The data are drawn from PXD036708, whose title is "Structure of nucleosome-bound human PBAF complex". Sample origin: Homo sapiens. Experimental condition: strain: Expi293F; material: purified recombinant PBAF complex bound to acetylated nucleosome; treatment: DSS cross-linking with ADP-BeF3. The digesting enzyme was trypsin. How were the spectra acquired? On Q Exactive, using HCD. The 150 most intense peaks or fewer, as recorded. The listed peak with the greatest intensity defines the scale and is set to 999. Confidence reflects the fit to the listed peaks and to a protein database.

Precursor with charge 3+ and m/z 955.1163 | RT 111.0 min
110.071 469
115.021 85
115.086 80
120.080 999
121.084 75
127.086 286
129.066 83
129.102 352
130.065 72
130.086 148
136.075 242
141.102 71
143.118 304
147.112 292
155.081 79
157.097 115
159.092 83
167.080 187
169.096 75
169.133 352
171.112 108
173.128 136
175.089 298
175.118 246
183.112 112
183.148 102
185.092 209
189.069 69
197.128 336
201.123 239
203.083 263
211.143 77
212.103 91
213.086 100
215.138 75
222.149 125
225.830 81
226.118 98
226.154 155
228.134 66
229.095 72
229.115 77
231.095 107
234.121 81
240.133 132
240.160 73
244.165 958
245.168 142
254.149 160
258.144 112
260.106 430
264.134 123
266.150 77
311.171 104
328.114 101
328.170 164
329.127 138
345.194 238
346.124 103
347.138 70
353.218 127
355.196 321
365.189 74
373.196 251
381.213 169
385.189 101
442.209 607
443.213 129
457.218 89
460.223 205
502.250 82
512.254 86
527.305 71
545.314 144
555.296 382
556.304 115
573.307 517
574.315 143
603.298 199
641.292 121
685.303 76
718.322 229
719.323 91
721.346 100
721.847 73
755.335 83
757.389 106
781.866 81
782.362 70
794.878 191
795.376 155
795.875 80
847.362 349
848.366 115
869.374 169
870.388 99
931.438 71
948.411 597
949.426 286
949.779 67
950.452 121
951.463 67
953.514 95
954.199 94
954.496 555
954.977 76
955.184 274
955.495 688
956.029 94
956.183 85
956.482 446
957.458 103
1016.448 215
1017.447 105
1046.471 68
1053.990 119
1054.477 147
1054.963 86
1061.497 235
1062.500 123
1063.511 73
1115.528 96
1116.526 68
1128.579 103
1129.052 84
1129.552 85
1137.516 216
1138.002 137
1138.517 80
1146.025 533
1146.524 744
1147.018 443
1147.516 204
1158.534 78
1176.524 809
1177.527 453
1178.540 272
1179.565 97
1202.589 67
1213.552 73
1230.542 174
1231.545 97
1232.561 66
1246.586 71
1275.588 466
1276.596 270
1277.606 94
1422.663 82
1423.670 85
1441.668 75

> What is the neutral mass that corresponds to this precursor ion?
Mass (neutral) 2862.327 Da, computed as (m/z − 1.00728) × 3.

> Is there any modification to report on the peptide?
Modifications to report: none.

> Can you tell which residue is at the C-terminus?
K = lysine.

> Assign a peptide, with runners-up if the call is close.
AMGISIPSPVMENNFVDLTEDTEEPK 99%

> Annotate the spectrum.
120.08 is imm F, 121.08 is imm F isotope, 129.10 is y1-H2O, 130.09 is y1-NH3, 143.12 is internal-GI-CO, 147.11 is y1, 157.10 is internal-PS-CO, 167.08 is internal-PS-H2O, 169.13 is internal-PV-CO, 171.11 is internal-GI, 173.13 is internal-IS-CO, 175.09 is a2, 183.11 is internal-IS-H2O, 183.15 is internal-IP-CO, 185.09 is internal-PS, 189.07 is internal-MG, 197.13 is internal-PV, 201.12 is internal-IS, 203.08 is b2, 211.14 is internal-IP, 213.09 is internal-TE-H2O, 215.14 is internal-LT, 226.15 is y2-H2O, 229.12 is internal-DL, 231.10 is internal-TE, 240.13 is internal-GIS-H2O, 244.17 is y2, 245.17 is y2 isotope, 258.14 is internal-GIS, 260.11 is b3, 328.11 is internal-TED-H2O, 328.17 is internal-PVM, 345.19 is a4, 346.12 is internal-TED, 355.20 is y3-H2O, 373.20 is b4, 381.21 is internal-PSPV, 442.21 is b5-H2O, 443.21 is b5-H2O isotope, 460.22 is b5, 502.25 is y4, 512.25 is internal-PSPVM, 545.31 is a6, 555.30 is b6-H2O, 556.30 is b6-H2O isotope, 573.31 is b6, 574.32 is b6 isotope, 603.30 is y5, 641.29 is internal-PSPVME, 718.32 is y6, 719.32 is y6 isotope, 757.39 is b8, 847.36 is y7, 848.37 is y7 isotope, 931.44 is y25 3+, 948.41 is y8, 949.43 is parent-NH3 3+, 953.51 is b10, 1053.99 is y18 2+, 1061.50 is y9, 1062.50 is y9 isotope, 1063.51 is y9 2nd isotope, 1137.52 is y20-NH3 2+, 1146.03 is y20 2+, 1146.52 is y20 2+ isotope, 1147.02 is y20 2+ 2nd isotope, 1147.52 is y20 2+ 3rd isotope, 1176.52 is y10, 1177.53 is y10 isotope, 1178.54 is y10 2nd isotope, 1275.59 is y11, 1276.60 is y11 isotope, 1277.61 is y11 2nd isotope, 1422.66 is y12, 1423.67 is b14-H2O, 1441.67 is b14